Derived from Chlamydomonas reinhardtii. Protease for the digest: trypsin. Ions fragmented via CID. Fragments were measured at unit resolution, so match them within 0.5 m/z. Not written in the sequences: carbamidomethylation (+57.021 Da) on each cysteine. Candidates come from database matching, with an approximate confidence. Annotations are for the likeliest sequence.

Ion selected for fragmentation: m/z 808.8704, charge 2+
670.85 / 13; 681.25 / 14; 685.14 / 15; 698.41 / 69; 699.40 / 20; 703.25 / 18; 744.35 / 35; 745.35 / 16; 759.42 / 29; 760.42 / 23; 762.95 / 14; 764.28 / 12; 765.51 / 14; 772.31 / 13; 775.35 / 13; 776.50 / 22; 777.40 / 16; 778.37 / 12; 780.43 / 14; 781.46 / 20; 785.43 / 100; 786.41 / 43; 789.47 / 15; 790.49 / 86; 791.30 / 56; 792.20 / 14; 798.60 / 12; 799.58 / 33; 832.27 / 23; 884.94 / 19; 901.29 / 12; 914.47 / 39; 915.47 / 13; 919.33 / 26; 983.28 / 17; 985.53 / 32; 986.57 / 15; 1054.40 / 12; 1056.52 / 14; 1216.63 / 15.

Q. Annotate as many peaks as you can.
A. y6 (698.41), y7 (785.43), y8 (914.47), y9 (985.53), y10 (1056.52), y11 (1216.63), y14^2 (744.35), b7 (703.25), b8 (832.27), b9 (919.33), b9-18 (901.29), precursor-18^2 (799.58), y6 iso1 (699.40), y7 iso1 (786.41), y8 iso1 (915.47), y9 iso1 (986.57)

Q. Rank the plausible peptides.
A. EAAECAAESPQGQLR (very strong)